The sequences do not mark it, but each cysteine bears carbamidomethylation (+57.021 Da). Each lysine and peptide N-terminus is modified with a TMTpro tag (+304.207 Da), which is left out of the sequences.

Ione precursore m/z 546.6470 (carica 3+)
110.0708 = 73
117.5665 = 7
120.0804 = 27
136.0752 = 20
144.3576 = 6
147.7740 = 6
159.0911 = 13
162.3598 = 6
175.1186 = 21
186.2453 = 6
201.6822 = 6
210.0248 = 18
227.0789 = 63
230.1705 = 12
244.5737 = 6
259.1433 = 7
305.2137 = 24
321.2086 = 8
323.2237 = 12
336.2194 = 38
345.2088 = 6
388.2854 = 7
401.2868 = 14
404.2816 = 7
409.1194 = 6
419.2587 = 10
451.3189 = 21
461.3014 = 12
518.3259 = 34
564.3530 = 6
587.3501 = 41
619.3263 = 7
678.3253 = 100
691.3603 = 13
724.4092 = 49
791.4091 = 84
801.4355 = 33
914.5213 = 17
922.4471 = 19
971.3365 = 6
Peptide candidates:
1. VGGPADLHADLLR (0.99)
Modifications: only the fixed ones; Elemental formula: C66[13C]7H121N19[15N]2O21; Calculated monoisotopic mass: 1636.9221 Da; Error: -1.8 ppm; Explained intensity: 38%; From protein: Succinate-semialdehyde dehydrogenase, mitochondrial (Aldh5a1, P51650); Protein positions: 36-48; Stretches of unproven order: P4-D6, A9-D10
Peak assignments:
y1+: 175.1186
y3+: 401.2868
y5+: 587.3501
y6+: 724.4092
b1+: 404.2816
b2+: 461.3014
b3+: 518.3259
b6+: 801.4355
b7+: 914.5213
b10++: 619.3263
H immonium: 110.0708
cleaved tag: 305.2137

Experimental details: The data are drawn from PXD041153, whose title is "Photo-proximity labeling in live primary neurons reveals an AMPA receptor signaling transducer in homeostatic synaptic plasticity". The material is from Rattus norvegicus. Conditions of this sample: material: primary neurons. Proteolysis: trypsin. Data acquired on Orbitrap Exploris 480. Multiply charged fragments may be listed at their singly charged m/z, since the data were charge-deconvoluted.